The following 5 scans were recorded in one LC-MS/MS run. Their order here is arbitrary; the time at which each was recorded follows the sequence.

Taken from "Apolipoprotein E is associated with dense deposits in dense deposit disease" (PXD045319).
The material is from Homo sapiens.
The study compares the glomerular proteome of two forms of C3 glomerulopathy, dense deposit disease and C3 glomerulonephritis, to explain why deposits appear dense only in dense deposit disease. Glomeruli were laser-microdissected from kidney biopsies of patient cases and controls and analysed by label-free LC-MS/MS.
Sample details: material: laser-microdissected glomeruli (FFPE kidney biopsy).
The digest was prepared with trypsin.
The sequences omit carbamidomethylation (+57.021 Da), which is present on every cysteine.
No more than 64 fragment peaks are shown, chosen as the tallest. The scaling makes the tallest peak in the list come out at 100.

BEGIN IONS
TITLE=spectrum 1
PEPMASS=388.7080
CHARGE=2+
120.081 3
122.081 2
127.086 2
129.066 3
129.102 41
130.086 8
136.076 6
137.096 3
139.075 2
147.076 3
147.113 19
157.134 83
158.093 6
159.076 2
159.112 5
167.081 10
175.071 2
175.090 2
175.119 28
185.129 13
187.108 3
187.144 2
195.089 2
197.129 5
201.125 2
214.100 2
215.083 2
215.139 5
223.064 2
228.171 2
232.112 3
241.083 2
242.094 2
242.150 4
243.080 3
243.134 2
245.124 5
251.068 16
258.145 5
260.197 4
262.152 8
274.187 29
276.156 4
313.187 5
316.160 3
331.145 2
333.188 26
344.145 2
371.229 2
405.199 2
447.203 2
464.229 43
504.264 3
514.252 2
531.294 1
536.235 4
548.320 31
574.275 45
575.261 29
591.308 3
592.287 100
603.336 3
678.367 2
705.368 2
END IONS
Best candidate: AIQMASR (very strong, 99%)
Annotation: 157.134: a2; 158.093: y1-17; 159.076: internal AS; 175.119: y1; 185.129: b2; 242.150: internal IQ; 245.124: y2-17; 262.152: y2; 313.187: b3; 316.160: y3-17; 331.145: internal QMA; 333.188: y3; 447.203: y4-17; 464.229: y4; 574.275: y5-18; 575.261: y5-17; 592.287: y5; 705.368: y6
tR = 11.3 min

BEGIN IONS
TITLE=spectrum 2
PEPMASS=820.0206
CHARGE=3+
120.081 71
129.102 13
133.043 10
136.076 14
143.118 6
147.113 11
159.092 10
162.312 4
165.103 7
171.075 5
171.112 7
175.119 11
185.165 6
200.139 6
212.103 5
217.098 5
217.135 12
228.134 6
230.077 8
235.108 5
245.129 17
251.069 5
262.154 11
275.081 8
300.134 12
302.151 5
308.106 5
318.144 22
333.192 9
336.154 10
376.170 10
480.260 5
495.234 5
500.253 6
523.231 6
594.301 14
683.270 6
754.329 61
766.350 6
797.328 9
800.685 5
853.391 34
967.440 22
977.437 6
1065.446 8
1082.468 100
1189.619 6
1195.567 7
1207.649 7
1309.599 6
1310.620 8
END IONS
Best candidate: FSTMPFMFCNIN[Deamidated]NVCNFASR (strong, 95%)
Annotation: 120.081: immonium F; 133.043: immonium C(cam); 175.119: y1; 200.139: internal NI-28; 217.098: b2-18; 228.134: internal NI; 230.077: internal N[Deamidated]N; 235.108: b2; 245.129: y2-17; 262.154: y2; 275.081: internal CN; 308.106: internal FC; 318.144: b3-18; 333.192: y3; 336.154: b3; 376.170: internal MPF; 480.260: y4; 594.301: y5; 683.270: internal PFMFC; 754.329: y6; 853.391: y7; 967.440: y8; 1065.446: y9-17; 1082.468: y9; 1195.567: y10; 1309.599: y11
tR = 73.2 min

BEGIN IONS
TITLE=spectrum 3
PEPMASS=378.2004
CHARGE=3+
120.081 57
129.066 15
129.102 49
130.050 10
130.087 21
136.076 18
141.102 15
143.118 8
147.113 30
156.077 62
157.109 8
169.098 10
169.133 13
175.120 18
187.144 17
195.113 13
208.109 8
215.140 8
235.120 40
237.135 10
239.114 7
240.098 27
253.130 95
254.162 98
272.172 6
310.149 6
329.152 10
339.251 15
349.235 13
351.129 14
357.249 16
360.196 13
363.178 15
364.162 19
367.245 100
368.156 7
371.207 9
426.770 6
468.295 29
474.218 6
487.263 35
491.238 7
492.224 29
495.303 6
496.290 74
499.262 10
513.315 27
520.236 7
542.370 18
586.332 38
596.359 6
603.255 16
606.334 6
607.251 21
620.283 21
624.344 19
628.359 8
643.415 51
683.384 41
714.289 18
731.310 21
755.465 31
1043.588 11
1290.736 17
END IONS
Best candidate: RPLEQQQPH (very strong, 99%)
Annotation: 156.077: y1; 175.120: b3-18^2+; 235.120: y2-18; 237.135: b2-17; 253.130: y2; 254.162: b2; 339.251: a3; 349.235: b3-18; 363.178: y3-18; 364.162: y3-17; 367.245: b3; 468.295: a4; 491.238: y4-18; 492.224: y4-17; 496.290: b4; 606.334: b5-18; 620.283: y5-17; 624.344: b5
tR = 7.3 min

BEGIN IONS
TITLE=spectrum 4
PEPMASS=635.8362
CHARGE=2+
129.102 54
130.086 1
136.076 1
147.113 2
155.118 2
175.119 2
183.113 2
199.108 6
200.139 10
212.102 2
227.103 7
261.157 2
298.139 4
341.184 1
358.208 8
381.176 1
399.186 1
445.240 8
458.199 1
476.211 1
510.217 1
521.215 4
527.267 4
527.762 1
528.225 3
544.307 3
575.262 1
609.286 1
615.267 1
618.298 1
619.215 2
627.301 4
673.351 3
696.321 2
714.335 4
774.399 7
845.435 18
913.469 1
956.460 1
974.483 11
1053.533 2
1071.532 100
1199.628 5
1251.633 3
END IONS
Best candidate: AKPEATEVSPNK (very strong, 99%)
Annotation: 129.102: y1-18; 130.086: y1-17; 147.113: y1; 183.113: b2-17; 199.108: internal PE-28; 200.139: b2; 212.102: internal PN; 227.103: internal PE; 261.157: y2; 298.139: internal PEA; 341.184: y3-17; 358.208: y3; 399.186: internal PEAT; 445.240: y4; 527.267: y10-18^2+; 527.762: y10-17^2+; 544.307: y5; 627.301: internal PEATEV; 673.351: y6; 774.399: y7; 845.435: y8; 913.469: b9; 956.460: y9-18; 974.483: y9; 1071.532: y10; 1199.628: y11
tR = 7.9 min

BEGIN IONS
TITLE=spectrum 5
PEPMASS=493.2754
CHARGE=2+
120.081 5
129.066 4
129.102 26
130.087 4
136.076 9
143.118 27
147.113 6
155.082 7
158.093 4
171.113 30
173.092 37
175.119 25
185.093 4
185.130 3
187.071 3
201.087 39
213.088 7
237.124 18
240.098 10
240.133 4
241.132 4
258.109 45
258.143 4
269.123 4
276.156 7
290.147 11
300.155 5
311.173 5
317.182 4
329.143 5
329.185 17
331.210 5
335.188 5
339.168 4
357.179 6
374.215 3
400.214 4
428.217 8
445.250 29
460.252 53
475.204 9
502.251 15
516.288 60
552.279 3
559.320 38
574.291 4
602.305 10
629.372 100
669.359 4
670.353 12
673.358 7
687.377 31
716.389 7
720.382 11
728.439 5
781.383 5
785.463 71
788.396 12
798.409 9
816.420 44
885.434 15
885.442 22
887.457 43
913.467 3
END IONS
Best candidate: AQ[Deamidated]GVLAAQAR (very strong, 98%)
Annotation: 158.093: y1-17; 173.092: a2; 175.119: y1; 185.130: internal LA; 187.071: internal Q[Deamidated]G; 201.087: b2; 240.098: b3-18; 258.109: b3; 329.185: a4; 339.168: b4-18; 357.179: b4; 374.215: y3; 445.250: y4; 516.288: y5; 629.372: y6; 728.439: y7; 785.463: y8
tR = 16.6 min